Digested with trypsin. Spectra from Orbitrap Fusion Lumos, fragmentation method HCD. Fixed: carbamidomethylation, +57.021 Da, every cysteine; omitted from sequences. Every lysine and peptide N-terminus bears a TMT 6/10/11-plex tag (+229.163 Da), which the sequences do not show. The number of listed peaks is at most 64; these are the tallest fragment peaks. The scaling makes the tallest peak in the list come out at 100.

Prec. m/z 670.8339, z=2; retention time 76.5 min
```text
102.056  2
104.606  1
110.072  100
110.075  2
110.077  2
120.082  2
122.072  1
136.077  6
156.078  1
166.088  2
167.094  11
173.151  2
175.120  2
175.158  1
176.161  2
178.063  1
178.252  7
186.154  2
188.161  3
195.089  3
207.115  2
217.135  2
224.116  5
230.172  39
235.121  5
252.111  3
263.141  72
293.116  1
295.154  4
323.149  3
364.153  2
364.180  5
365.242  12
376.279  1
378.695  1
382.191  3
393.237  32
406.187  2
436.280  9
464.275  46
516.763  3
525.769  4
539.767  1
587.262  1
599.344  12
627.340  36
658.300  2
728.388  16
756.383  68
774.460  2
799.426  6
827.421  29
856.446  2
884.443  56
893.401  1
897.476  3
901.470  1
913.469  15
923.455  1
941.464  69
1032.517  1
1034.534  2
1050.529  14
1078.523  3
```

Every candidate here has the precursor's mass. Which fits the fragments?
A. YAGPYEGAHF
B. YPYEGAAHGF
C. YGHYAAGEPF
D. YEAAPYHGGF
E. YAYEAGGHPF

E
Matched b and y ions stand at 3 for A, 2 for B, 5 for C, 2 for D and 11 for E.

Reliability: confident
Annotation:
mz,ion
110.072,imm(H)
263.141,y2
941.464,b7
756.383,b4
884.443,b6
464.275,b2
230.172,intact tag
627.340,b3
393.237,b1
827.421,b5
728.388,a4
913.469,a7
1050.529,a8
599.344,a3
365.242,a1
167.094,int(GH-CO)
436.280,a2
136.077,imm(Y)
799.426,a5
235.121,int(HP)
382.191,y3-H2O
252.111,int(GGH)
1078.523,b8
323.149,int(AGGH)
195.089,int(GH)
856.446,a6
166.088,y1
364.153,int(AYE)
120.082,imm(F)
102.056,imm(E)
293.116,int(YE)
923.455,b7-H2O
539.767,b8^2+